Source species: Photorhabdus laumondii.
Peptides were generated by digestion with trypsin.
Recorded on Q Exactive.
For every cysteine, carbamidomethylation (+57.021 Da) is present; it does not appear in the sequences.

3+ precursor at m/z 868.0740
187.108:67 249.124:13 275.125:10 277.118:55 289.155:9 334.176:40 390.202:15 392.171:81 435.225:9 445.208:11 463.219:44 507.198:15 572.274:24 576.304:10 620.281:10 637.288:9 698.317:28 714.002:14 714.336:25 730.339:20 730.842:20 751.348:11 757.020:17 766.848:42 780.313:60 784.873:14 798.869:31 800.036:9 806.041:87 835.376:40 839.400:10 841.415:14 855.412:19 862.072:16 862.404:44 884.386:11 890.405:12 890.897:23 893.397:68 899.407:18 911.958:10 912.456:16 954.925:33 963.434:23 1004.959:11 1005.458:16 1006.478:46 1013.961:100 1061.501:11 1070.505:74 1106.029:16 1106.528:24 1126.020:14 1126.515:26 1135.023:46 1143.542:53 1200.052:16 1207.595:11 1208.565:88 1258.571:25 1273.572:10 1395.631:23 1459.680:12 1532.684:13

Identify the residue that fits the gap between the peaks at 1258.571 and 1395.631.
It works out to 137.060, which fits histidine (H) (residue mass 137.059).

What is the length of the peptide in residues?
Peptide length = 21 residues.

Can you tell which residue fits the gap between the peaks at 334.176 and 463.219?
Gap: 129.043 | Match: glutamate (E) | Residue mass: 129.043

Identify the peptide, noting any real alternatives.
SVFELTQQHHHDHLICLDCGR (99%)

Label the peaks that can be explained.
392.171 is y_3 +CGR, 507.198 is y_4 +D, 620.281 is y_5 +L, 780.313 is y_6 +C, 893.397 is y_7 +I, 1006.478 is y_8 +L, 1143.542 is y_9 +H, 572.274 is y_9²⁺, 1258.571 is y_10 +D, 1395.631 is y_11 +H, 698.317 is y_11²⁺, 1532.684 is y_12 +H, 766.848 is y_12²⁺, 835.376 is y_13²⁺ +H, 899.407 is y_14²⁺ +Q, 963.434 is y_15²⁺ +Q, 1013.961 is y_16²⁺ +T, 1135.023 is y_18²⁺ +EL, 757.020 is y_18³⁺, 1208.565 is y_19²⁺ +F, 806.041 is y_19³⁺, 187.108 is b_2 +SV, 334.176 is b_3 +F, 463.219 is b_4 +E, 576.304 is b_5 +L, 1207.595 is b_10, 1459.680 is b_12 +HD, 730.339 is b_12²⁺, 798.869 is b_13²⁺ +H, 855.412 is b_14²⁺ +L, 911.958 is b_15²⁺ +I, 1106.029 is b_18²⁺ +CLD, 1126.515 is y_9-NH3, 890.405 is y_14-H2O²⁺, 890.897 is y_14-NH3²⁺, 954.925 is y_15-NH3²⁺, 1004.959 is y_16-H2O²⁺, 1061.501 is y_17-H2O²⁺, 1126.020 is y_18-H2O²⁺, 1200.052 is y_19-NH3²⁺, 445.208 is b_4-H2O, 435.225 is a_4, 862.072 is p-H2O³⁺, 862.404 is p-NH3³⁺, 249.124 is int(FE-CO), 275.125 is int(HH), 277.118 is int(FE), 390.202 is int(FEL), 730.842 is b_12²⁺ isotope, 912.456 is b_15²⁺ isotope, 1005.458 is y_16-H2O²⁺ isotope, 1106.528 is b_18²⁺ isotope